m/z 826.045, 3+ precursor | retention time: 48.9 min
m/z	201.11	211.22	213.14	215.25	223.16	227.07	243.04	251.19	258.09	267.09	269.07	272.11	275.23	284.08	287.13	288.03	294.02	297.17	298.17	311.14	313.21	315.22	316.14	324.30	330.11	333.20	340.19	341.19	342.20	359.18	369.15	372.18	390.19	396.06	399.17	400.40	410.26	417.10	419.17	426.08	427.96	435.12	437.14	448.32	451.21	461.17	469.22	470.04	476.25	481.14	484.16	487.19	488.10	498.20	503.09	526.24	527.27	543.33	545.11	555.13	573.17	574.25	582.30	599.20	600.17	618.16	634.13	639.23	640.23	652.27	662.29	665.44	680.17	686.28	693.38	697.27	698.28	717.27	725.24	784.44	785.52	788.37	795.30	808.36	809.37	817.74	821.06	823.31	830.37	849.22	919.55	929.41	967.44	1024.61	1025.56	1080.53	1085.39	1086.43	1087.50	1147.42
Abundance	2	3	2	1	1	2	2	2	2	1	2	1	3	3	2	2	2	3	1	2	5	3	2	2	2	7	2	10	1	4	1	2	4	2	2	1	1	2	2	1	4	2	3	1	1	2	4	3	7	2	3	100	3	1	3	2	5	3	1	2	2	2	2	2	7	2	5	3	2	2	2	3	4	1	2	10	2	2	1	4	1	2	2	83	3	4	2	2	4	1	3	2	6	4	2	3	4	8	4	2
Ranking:
1. HEEM(+15.99)PTMGFAPDADFPIINAEK | likely, 75%
2. HEEMPTM(+15.99)GFAPDADFPIINAEK | long shot, 15%
Organism: Bacillus subtilis
Measured neutral mass: 2475.113 Da
Assignments (first sequence): 784.44 [y7]; 665.44 [y12²⁺]; 967.44 [y18²⁺]; 543.33 [b4]; 929.41 [b8]; 785.52 [y7 iso1]

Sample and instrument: Organism(s): Bacillus subtilis subsp. subtilis NCIB 3610 = ATCC 6051 = DSM 10. The protease used was trypsin. How were the ions fragmented? By HCD. The fragment scans are low resolution (about ±0.5 m/z).